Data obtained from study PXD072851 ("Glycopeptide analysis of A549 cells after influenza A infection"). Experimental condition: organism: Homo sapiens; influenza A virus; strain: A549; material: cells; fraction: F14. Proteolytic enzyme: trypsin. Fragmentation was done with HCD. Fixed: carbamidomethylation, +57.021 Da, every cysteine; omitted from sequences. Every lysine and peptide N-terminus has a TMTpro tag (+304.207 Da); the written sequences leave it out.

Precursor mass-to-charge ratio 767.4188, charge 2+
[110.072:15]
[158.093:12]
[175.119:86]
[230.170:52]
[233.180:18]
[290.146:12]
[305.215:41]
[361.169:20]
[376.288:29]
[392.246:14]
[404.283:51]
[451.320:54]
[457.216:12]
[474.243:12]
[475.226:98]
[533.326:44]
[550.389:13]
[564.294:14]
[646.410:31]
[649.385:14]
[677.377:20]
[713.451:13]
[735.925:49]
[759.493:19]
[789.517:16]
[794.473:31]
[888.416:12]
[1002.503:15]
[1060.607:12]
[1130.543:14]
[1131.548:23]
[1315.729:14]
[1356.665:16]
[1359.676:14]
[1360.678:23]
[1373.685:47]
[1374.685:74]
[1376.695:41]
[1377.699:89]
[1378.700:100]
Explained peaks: y1-17 158.093 | y1 175.119 | y2 290.146 | tag ion 305.215 | a1 376.288 | b1 404.283 | y4-18 457.216 | y4 475.226 | b2 533.326 | b3 646.410 | b4 759.493 | y8 888.416 | y10 1130.543
Proposed peptides:
1. VEIIANDQGN[+0.9840]R [favoured, 65%]
2. VEILANDQGN[+0.9840]R [outside chance, 20%]
Leucine and isoleucine cannot be told apart here.